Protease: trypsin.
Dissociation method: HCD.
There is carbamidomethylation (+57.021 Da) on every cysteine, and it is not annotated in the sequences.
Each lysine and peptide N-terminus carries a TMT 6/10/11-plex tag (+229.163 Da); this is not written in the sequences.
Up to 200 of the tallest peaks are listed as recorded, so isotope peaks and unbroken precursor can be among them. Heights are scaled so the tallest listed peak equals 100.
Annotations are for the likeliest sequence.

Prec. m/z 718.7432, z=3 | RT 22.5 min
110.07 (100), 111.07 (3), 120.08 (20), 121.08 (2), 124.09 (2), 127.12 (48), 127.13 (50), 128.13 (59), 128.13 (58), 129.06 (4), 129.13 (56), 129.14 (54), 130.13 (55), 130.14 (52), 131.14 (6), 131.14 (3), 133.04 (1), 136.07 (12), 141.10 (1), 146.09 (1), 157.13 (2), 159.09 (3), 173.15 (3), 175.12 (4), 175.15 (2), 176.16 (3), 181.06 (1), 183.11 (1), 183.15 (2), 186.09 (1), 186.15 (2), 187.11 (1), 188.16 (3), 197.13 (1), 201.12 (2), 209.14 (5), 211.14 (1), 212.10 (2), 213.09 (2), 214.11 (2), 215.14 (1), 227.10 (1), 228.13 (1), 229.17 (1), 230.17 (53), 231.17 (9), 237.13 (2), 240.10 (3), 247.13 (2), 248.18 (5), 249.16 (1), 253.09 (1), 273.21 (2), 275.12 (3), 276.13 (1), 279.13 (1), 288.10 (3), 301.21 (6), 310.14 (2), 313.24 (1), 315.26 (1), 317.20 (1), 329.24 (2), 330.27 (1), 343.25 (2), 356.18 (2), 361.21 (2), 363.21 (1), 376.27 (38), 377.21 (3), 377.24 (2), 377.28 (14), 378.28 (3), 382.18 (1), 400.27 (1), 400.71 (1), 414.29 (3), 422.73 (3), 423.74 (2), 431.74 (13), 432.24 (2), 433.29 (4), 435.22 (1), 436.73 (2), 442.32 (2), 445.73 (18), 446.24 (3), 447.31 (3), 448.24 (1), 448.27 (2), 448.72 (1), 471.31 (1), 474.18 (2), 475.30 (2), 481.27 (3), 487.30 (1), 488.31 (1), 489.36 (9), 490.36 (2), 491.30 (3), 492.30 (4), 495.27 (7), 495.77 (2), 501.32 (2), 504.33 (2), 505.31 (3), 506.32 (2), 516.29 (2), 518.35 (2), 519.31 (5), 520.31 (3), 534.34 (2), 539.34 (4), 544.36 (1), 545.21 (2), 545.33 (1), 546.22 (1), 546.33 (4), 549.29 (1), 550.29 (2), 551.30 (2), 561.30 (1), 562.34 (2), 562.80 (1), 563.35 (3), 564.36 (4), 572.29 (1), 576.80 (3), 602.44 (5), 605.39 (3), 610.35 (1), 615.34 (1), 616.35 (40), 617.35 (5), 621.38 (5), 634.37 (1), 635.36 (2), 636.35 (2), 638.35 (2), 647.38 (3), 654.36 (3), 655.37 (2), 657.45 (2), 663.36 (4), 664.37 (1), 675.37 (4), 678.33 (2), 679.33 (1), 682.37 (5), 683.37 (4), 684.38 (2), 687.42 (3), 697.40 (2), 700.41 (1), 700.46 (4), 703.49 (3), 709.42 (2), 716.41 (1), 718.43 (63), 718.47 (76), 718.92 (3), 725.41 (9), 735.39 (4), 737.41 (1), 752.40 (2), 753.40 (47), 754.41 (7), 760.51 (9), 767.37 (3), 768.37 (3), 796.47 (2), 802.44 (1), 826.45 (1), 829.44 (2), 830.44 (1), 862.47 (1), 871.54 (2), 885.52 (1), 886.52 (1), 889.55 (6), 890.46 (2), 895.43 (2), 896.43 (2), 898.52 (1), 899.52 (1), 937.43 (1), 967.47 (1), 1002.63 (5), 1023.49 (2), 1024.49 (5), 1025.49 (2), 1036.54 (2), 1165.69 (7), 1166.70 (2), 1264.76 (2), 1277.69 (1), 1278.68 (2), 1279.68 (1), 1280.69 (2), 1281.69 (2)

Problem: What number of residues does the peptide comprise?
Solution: Its length is 15 residues.

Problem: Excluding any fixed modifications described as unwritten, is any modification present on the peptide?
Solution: No modification to report.

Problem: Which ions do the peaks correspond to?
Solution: 376.27 [y1 +K], 489.36 [y2 +L], 602.44 [y3 +L], 703.49 [y4 +T], 760.51 [y5 +G], 889.55 [y6 +E], 1002.63 [y7 +L], 1165.69 [y8 +Y], 1264.76 [y9 +V], 301.21 [b1 +A], 414.29 [b2 +L], 501.32 [b3 +S], 616.35 [b4 +D], 753.40 [b5 +H], 377.21 [b5++], 890.46 [b6 +H], 445.73 [b6++], 495.27 [b7++ +V], 576.80 [b8++ +Y], 871.54 [y6-H2O], 862.47 [y13-NH3++], 735.39 [b5-H2O], 436.73 [b6-H2O++], 273.21 [a1], 725.41 [a5], 183.11 [int. LS-H2O], 197.13 [int. TL-H2O], 201.12 [int. LS], 209.14 [int. HV-CO], 215.14 [int. TL], 237.13 [int. HV], 247.13 [int. HH-CO], 253.09 [int. DH], 275.12 [int. HH], 110.07 [imm(H)], 136.07 [imm(Y)], 230.17 [whole tag], 127.12 [tag reporter], 127.13 [tag reporter], 128.13 [tag reporter], 128.13 [tag reporter], 129.13 [tag reporter], 129.14 [tag reporter], 130.13 [tag reporter], 130.14 [tag reporter], 131.14 [tag reporter], 131.14 [tag reporter], 111.07 [imm(H) 13C], 231.17 [whole tag 13C], 377.28 [y1 13C], 378.28 [y1 13C2], 446.24 [b6++ 13C], 490.36 [y2 13C], 495.77 [b7++ 13C], 617.35 [b4 13C], 754.41 [b5 13C], 1166.70 [y8 13C]

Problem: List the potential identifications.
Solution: ALSDHHVYLEGTLLK 99%

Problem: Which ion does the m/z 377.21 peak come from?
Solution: m/z: 377.21 | Ion: b5++ | Description: the first 5 residues (ALSDH), charge 2+

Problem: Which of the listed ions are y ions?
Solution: y1, y2, y3, y4, y5, y6, y7, y8 and y9.

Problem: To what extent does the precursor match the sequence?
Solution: Theory gives m/z 718.7490; the error is then -8.0 ppm.

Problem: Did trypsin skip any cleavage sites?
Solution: Count: 0.